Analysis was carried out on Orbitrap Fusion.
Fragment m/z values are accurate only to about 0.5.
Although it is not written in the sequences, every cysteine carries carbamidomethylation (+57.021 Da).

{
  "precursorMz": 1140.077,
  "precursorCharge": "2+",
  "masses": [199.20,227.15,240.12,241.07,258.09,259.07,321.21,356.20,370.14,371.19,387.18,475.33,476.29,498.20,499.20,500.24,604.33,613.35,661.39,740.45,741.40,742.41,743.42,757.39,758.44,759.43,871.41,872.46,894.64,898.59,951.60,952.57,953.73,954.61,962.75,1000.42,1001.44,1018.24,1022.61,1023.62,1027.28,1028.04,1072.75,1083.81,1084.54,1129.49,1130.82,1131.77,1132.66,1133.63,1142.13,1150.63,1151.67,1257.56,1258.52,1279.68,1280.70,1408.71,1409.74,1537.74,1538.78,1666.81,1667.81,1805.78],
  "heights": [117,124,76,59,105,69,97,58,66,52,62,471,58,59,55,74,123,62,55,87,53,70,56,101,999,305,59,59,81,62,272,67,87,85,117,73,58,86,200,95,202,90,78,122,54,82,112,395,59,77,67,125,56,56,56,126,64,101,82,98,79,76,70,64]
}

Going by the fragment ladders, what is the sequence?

With m/z 1140.077 and charge 2+, the precursor has a neutral mass of 2278.139 Da.

Reading from the C-terminal end, the y series starts at water plus a proton (19.018):
y 475.33: +456.31 = residues left unassigned
y 604.33: +129.00 = E
y 661.39: +57.06 = G
y 758.44: +97.05 = P
y 894.64: +136.20 = residues left unassigned
y 951.60: +56.96 = G
y 1022.61: +71.01 = A
y 1150.63: +128.02 = K/Q
y 1279.68: +129.05 = E
y 1408.71: +129.03 = E
y 1537.74: +129.03 = E
y 1666.81: +129.07 = E
MH+ minus the last y ion: 612.34 = residues left unassigned

b ladder from the N-terminus, baseline proton = 1.007:
b2 227.15: +226.14 = a mass that would fit E + P, or L/I + L/I
b3 356.20: +129.05 = E
b5 613.35: +257.15 = a mass that would fit A + W, or C(+57.02) + P, or E + K/Q, or R + T
b6 742.41: +129.06 = E
b7 871.41: +129.00 = E
b8 1000.42: +129.01 = E
b9 1129.49: +129.07 = E
b10 1257.56: +128.07 = K/Q

Sequence with mass gaps: <226.14>E<257.15>EEEE(K/Q)AG<136.20>PGE<456.31>.

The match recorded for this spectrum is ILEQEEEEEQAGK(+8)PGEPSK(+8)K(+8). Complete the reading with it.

The gap of 226.14 is IL, calculated 226.168.
The gap of 257.15 is QE, calculated 257.101.
The gap of 136.20 is K(+8), calculated 136.109.
The gap of 456.31 is PSK(+8)K(+8), calculated 456.303.
The whole peptide comes to 2278.139 Da, against 2278.139 measured.

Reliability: 99%
Fragment matches:
199.20	a2
227.15	b2
356.20	b3
475.33	y4
476.29	y4 13C
604.33	y5
613.35	b5
661.39	y6
740.45	y7-H2O
742.41	b6
758.44	y7
759.43	y7 13C
871.41	b7
894.64	y8
898.59	y16^2
951.60	y9
952.57	y9 13C
953.73	y17-H2O^2
962.75	y17^2
1000.42	b8
1001.44	b8 13C
1018.24	y18-H2O^2
1022.61	y10
1023.62	y10 13C
1027.28	y18^2
1083.81	y19^2
1129.49	b9
1130.82	p-H2O^2
1133.63	y11-NH3
1150.63	y11
1151.67	y11 13C
1257.56	b10
1279.68	y12
1280.70	y12 13C
1408.71	y13
1409.74	y13 13C
1537.74	y14
1538.78	y14 13C
1666.81	y15
1667.81	y15 13C